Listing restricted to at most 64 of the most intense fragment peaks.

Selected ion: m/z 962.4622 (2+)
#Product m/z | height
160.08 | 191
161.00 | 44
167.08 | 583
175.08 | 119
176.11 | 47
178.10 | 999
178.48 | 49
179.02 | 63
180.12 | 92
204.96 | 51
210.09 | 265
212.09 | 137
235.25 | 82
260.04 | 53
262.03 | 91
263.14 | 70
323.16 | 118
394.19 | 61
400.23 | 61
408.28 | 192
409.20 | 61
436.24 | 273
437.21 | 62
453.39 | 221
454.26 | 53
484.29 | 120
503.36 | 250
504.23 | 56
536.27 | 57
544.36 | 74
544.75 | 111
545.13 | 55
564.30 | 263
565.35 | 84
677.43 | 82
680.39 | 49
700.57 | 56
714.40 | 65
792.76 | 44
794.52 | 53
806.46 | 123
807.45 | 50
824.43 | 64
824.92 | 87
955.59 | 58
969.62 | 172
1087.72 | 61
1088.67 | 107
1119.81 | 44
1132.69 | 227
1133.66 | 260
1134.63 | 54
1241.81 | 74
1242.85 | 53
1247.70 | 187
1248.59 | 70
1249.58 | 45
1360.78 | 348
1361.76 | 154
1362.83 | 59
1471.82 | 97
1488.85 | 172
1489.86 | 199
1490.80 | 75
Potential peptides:
#1 LGAH[Carbamidomethyl]QLDYYSTDTQVR, probability 0.35
#2 [Carbamidomethyl]-LGAHQLDYYSTDTQVR, probability 0.35
Neutral mass: 1922.910 Da
Labelled peaks (best match): y1 175.08 | a4 408.28 | b4 436.24 | b4 13C 437.21 | y4 503.36 | y4 13C 504.23 | a5 536.27 | b5 564.30 | b5 13C 565.35 | b6 677.43 | y7 806.46 | y7 13C 807.45 | b8 955.59 | y8 969.62 | y9 1132.69 | y10 1247.70 | y10 13C 1248.59 | y11 1360.78 | y11 13C 1361.76 | y12-NH3 1471.82 | y12 1488.85 | y12 13C 1489.86

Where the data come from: The proteins had been digested by trypsin. Precursors were fragmented using HCD. Fragments were measured at unit resolution, so match them within 0.5 m/z.